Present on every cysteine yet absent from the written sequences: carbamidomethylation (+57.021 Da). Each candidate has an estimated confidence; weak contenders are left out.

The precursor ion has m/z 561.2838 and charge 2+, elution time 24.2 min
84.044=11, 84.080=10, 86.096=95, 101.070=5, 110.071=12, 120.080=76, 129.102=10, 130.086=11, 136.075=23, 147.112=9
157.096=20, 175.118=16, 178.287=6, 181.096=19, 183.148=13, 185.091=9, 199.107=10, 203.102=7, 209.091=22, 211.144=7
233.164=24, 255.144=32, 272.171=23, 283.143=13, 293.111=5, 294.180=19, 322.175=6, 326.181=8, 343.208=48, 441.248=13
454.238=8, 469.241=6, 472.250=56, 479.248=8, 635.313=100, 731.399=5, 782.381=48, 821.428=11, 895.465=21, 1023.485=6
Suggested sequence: EPLFYEAPR 99%
PTMs: none
Formula: C53H76N12O15
Monoisotopic mass: 1120.5553 Da
Mass error: -2.0 ppm
Intensity explained: 74%
Source protein: Procathepsin L (CTSL, P07711)
Residues: 108-116
Organism: Homo sapiens
Precursor neutral mass: 1120.553 Da
Peptide ends: one end was not made by the enzyme
Residues whose order the peaks leave open: E1-P2
Annotated peaks:
84.044: imm(E-H2O)
86.096: imm(L/I)
120.080: imm(F)
136.075: imm(Y)
175.118: y1
183.148: internal PL-CO
199.107: a2
209.091: b2-H2O
211.144: internal PL
255.144: y2-NH3
272.171: y2
293.111: internal YE
322.175: b3-H2O
326.181: y3-NH3
343.208: y3
454.238: y4-H2O
469.241: b4-H2O
472.250: y4
635.313: y5
782.381: y6
895.465: y7

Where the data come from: Taxonomy: Homo sapiens. Conditions of this sample: material: conditioned medium; strain: follower subpopulation. Protease used: trypsin. Instrument: Thermo Orbitrap Fusion Lumos Tribrid, HCD.